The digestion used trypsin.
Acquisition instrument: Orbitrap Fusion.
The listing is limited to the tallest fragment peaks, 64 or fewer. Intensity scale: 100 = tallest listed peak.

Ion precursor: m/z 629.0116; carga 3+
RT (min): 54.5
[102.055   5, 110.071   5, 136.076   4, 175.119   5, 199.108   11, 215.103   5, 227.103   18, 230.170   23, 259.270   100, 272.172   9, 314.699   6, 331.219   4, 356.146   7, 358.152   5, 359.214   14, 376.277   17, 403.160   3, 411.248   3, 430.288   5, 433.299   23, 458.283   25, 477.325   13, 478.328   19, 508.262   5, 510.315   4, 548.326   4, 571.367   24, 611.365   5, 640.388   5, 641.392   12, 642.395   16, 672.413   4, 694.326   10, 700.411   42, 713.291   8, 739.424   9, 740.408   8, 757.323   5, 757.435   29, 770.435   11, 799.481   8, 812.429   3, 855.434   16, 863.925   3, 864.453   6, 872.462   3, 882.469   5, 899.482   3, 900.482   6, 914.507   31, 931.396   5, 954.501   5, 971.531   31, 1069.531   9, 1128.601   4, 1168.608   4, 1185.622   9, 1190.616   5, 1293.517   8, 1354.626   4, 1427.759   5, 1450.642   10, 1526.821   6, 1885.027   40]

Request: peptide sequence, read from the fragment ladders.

The precursor ion (m/z 629.0116, charge 3+) has a neutral mass of 1884.013 Da.

From a start of water plus a proton (19.018), the y ions read from the C-terminal end:
y1 175.119: +156.101 = R
y2 272.172: +97.053 = P
y ion 757.435: +485.263 = a stretch of undetermined residues
y ion 872.462: +115.027 = D
y ion 971.531: +99.069 = V
y ion 1185.622: +214.091 = possibly D + V (order not shown)
y ion 1427.759: +242.137 = possibly E + L/I (order not shown)
y ion 1526.821: +99.062 = V
Whole peptide (MH+) minus the last y ion: 358.20 = E with the terminal +229.16

b series, N-terminal residue first, counted from a proton (1.007):
b1 359.214: +358.207 = E with the terminal +229.16
b2 458.283: +99.069 = V
b3 571.367: +113.084 = L/I
b4 700.411: +129.044 = E
b5 799.481: +99.070 = V
b6 914.507: +115.026 = D
b8 1128.601: +214.094 = possibly D + V (order not shown)

So far the sequence reads (+229.16)-EVLEVDVD[485.263 Da]PR, with masses in place of the unread parts. L stands for leucine or isoleucine, which have the same mass.

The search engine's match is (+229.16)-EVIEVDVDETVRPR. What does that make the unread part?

485.263 = ETVR (calculated 485.260)
The whole peptide comes to 1884.016 Da, against 1884.013 measured.

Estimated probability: 99%
Marked peaks: 175.12 is y1; 272.17 is y2; 314.70 is y5^2+; 757.44 is y6; 872.46 is y7; 971.53 is y8; 1185.62 is y10; 1427.76 is y12; 1526.82 is y13; 359.21 is b1; 458.28 is b2; 571.37 is b3; 700.41 is b4; 799.48 is b5; 914.51 is b6; 1128.60 is b8; 411.25 is y3-17; 510.32 is y4-17; 611.37 is y5-17; 739.42 is y6-18; 740.41 is y6-17; 855.43 is y7-17; 954.50 is y8-17; 1069.53 is y9-17; 1168.61 is y10-17; 331.22 is a1; 430.29 is a2; 672.41 is a4; 1885.03 is prec; 215.10 is int. VD; 102.06 is immonium E; 230.17 is intact tag